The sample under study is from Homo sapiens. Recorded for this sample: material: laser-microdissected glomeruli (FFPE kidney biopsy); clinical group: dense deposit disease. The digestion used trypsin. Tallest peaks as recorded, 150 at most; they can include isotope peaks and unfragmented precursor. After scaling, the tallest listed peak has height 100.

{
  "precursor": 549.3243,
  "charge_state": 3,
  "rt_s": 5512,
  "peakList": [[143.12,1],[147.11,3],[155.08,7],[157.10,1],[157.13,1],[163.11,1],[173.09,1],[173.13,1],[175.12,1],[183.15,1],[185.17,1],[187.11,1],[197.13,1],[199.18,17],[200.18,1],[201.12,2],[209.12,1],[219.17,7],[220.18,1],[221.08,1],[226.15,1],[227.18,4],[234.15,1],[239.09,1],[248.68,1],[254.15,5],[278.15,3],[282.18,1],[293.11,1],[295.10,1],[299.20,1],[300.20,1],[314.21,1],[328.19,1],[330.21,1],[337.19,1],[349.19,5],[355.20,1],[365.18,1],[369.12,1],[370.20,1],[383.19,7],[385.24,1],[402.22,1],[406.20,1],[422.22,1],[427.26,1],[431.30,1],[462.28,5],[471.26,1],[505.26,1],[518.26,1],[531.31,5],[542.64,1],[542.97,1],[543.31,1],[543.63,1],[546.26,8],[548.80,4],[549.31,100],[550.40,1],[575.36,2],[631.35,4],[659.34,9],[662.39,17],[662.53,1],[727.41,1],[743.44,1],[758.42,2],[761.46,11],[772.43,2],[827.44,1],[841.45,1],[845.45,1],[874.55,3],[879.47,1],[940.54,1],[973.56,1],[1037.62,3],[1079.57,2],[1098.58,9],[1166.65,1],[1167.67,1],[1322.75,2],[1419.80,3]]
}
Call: LIPGVEYLVSIIAMK [99%]
Modifications: none; Calculated mass: 1644.9525 Da; Mass error: -0.8 ppm; Backbone bonds with an ion: 12 of 14; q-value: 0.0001; Source protein: Tenascin (TNC, P24821); Location: 1769-1783; Species: Homo sapiens; Order not fixed by the main ion series: G4-V5
Fragment matches: 147.11 [y1], 278.15 [y2], 349.19 [y3], 462.28 [y4], 575.36 [y5], 662.39 [y6], 761.46 [y7], 874.55 [y8], 1037.62 [y9], 1166.65 [y10], 1322.75 [y12], 1419.80 [y13], 227.18 [b2], 772.43 [b7], 743.44 [y7-H2O], 758.42 [y14-NH3 2+], 199.18 [a2], 543.31 [p-H2O 3+], 155.08 [PG internal], 157.10 [GV internal], 173.13 [SI-CO internal], 187.11 [VS internal], 201.12 [SI internal], 254.15 [PGV internal], 293.11 [EY internal], 314.21 [SII internal], 383.19 [PGVE internal], 385.24 [SIIA internal], 406.20 [EYL internal], 546.26 [PGVEY internal], 659.34 [PGVEYL internal], 200.18 [a2 M+1]